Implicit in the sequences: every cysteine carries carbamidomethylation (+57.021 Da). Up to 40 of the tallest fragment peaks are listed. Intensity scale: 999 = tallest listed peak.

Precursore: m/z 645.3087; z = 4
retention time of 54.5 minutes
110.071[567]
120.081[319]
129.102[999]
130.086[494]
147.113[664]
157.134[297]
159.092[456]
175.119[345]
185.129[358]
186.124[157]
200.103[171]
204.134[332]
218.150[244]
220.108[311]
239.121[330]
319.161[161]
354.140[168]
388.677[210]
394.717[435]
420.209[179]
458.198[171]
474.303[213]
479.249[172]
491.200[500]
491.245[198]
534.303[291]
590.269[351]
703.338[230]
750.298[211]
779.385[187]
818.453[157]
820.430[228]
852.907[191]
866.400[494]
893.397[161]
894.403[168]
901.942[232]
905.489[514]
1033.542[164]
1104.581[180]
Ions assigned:
110.071  H immonium
129.102  y1-H2O
130.086  y1-NH3
147.113  y1
159.092  W immonium
186.124  y2-H2O
204.134  y2
319.161  y3
354.140  b3
388.677  b6^2+
420.209  y4
458.198  int(RDGE)
491.200  b4
491.245  y5
590.269  b5
901.942  y17^2+
Ranking:
- HSEHVWVEVVRDGEAEEVATN[Deamidated]GK - high
Calculated monoisotopic mass: 2577.2096 Da
Precursor mass error: -1.5 ppm
Explained intensity: 48%
Backbone bonds with an ion: 9 of 22
Species: Homo sapiens
Measured neutral mass: 2577.206 Da
Order not fixed by the main ion series: H1-E3, V7-V18

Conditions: Taxon: Homo sapiens. Experimental condition: clinical group: histologically normal; time: adult; material: spinal cord; extract: SDS-PAGE gel protein fractionation; method: gel fractionation, LTQ Orbitrap Elite; fraction: 11. Proteins were subjected to digestion with trypsin. Precursors were fragmented using HCD.